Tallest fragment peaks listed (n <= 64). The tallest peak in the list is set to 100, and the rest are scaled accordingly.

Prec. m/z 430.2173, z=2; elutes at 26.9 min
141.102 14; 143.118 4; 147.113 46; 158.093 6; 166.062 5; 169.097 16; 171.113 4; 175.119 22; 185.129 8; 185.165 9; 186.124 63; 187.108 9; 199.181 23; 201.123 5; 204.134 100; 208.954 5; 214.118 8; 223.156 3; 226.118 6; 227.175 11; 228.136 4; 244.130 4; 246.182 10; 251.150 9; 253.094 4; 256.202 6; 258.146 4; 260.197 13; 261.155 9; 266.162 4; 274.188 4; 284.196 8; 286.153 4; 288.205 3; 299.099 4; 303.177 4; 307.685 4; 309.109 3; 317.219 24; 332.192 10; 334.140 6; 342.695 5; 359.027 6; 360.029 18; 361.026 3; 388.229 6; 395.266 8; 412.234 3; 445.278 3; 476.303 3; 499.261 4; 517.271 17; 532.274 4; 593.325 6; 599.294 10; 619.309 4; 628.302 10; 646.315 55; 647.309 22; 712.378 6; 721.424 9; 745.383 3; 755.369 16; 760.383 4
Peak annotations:
  158.093 y1-NH3
  175.119 y1
  186.124 a2
  214.118 b2
  274.188 y2
  388.229 y3
  499.261 y4-H2O
  517.271 y4
  628.302 y5-H2O
  646.315 y5
  745.383 y6
First choice: NVEENVR, secure
Chemical formula: C34H58N12O14
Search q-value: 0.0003
Measured neutral mass: 858.420 Da

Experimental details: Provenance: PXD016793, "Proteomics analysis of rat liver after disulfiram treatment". Species: Rattus norvegicus. The digestion used trypsin. MS2 spectra: HCD, acquired on Q Exactive.